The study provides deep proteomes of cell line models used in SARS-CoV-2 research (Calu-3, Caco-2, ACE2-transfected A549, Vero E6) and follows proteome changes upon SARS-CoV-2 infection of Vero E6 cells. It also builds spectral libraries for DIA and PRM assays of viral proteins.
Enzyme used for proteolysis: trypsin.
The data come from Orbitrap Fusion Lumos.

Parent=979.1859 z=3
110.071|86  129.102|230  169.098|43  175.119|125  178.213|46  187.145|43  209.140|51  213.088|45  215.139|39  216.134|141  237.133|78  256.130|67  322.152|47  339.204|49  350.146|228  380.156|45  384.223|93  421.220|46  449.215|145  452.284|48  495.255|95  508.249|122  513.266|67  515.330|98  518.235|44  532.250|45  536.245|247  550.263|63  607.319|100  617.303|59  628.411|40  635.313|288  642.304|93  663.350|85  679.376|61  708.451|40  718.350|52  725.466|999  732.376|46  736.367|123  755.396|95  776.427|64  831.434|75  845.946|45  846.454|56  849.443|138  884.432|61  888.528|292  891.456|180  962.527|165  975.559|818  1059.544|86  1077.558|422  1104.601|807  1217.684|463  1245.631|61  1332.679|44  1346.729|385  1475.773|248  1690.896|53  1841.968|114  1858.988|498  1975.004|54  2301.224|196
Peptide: VSPDHVTLLDPASKEELESYPLGAIVR
Est. probability: 0.99
Chemical formula: C131H211N33O43 | Precursor error: +0.7 ppm | Share of listed intensity explained: 87% | Cleavages seen: 18 of 26 | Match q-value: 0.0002 | Measured neutral mass: 2934.536 Da | Order not shown by the fragments: V1-H5, P11-A12, G23-V26
Assigned peaks: {"110.071": "Imm-H", "169.098": "b2-H2O", "175.119": "y1", "187.145": "int TL-CO", "209.140": "int HV-CO", "213.088": "int PD", "215.139": "int TL", "216.134": "int SK", "237.133": "int HV", "256.130": "int PAS", "339.204": "int PLGA", "350.146": "int PDH", "384.223": "int PASK", "449.215": "int PDHV", "452.284": "int PLGAI", "508.249": "a5", "513.266": "int PASKE", "515.330": "y5", "518.235": "b5-H2O", "536.245": "b5", "550.263": "int PDHVT", "607.319": "a6", "617.303": "b6-H2O", "628.411": "y6", "635.313": "b6", "642.304": "int PASKEE", "718.350": "b7-H2O", "725.466": "y7", "736.367": "b7", "831.434": "b8-H2O", "845.946": "y15^2", "846.454": "y15^2 13C", "849.443": "b8", "888.528": "y8", "962.527": "b9", "975.559": "y9", "1059.544": "b10-H2O", "1077.558": "b10", "1104.601": "y10", "1217.684": "y11", "1332.679": "b13", "1346.729": "y12", "1475.773": "y13", "1690.896": "y15", "1841.968": "y17-NH3", "1858.988": "y17", "2301.224": "y21"}